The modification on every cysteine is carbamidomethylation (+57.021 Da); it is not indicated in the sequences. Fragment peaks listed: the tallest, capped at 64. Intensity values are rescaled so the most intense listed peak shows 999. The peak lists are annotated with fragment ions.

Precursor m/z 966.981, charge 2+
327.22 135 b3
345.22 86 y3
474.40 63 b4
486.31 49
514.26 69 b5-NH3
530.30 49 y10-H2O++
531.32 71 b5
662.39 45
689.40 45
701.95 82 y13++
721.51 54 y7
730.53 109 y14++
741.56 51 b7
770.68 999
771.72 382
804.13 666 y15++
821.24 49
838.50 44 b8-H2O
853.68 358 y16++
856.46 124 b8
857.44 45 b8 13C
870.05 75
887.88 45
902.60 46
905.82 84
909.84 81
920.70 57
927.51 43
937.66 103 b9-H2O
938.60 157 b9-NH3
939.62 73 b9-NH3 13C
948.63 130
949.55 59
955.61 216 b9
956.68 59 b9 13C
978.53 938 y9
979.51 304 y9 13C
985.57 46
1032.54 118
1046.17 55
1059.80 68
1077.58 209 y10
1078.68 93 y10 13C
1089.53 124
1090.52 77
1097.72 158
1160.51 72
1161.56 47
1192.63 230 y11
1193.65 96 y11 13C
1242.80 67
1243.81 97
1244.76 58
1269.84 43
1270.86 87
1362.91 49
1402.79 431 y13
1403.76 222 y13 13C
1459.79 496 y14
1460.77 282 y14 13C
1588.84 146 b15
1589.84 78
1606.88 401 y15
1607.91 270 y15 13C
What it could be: {"NLVFGPIDVPCTGSMPTK": 0.99}
Elemental formula: C85H137N21O26S2
Calculated monoisotopic mass: 1931.9485 Da
Bond coverage: 9 of 17
Observed mass: 1931.947 Da

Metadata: Taxonomy: Chlamydomonas reinhardtii. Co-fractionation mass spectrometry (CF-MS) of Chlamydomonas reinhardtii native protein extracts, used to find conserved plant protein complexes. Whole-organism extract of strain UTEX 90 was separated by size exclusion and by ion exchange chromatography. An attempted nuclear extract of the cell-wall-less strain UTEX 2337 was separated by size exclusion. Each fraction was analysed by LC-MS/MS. Conditions of this sample: run type: fraction series; strain: UTEX 2337 (cell wall-less); material: whole cells; extract: nuclear extract (CelLytic PN kit); method: size exclusion fractionation (BioSep-SEC-s4000), Orbitrap Fusion; fraction: 27. Digestion enzyme: trypsin. The fragment scans are low resolution (about ±0.5 m/z).